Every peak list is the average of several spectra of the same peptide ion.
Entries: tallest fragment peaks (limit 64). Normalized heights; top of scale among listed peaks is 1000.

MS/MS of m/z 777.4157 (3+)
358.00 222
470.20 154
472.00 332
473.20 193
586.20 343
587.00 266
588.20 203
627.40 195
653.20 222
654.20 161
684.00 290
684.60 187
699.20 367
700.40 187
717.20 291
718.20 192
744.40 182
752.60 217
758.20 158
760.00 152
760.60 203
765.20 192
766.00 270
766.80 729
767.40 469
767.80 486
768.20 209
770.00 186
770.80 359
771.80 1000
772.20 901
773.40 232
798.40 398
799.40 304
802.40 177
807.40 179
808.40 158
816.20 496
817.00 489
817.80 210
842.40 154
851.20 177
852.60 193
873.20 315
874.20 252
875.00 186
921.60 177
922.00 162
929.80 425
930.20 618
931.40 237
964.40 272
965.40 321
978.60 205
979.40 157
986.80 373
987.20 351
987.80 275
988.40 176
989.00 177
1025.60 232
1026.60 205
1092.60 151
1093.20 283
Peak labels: [(766.80, "b13^2"), (930.20, "b16^2"), (816.20, "b14^2"), (798.40, "y7"), (986.80, "b17^2"), (699.20, "y6"), (586.20, "y5"), (873.20, "b15^2"), (717.20, "b12^2"), (684.00, "y12^2"), (964.40, "b8"), (1025.60, "y9"), (358.00, "y3"), (653.20, "b11^2"), (807.40, "b14-18^2"), (842.40, "y15^2"), (1092.60, "b19^2")]
Best match: RVDFEGFLPMLQVVINNPNK - confident, 99%
Monoisotopic mass: 2329.2253 Da; Explained intensity: 31%; Bonds covered: 10 of 19; Organism: Danio rerio

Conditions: Taxon: Danio rerio. For these spectra the fragmentation method was CID. Fragment tolerance: 0.5 m/z.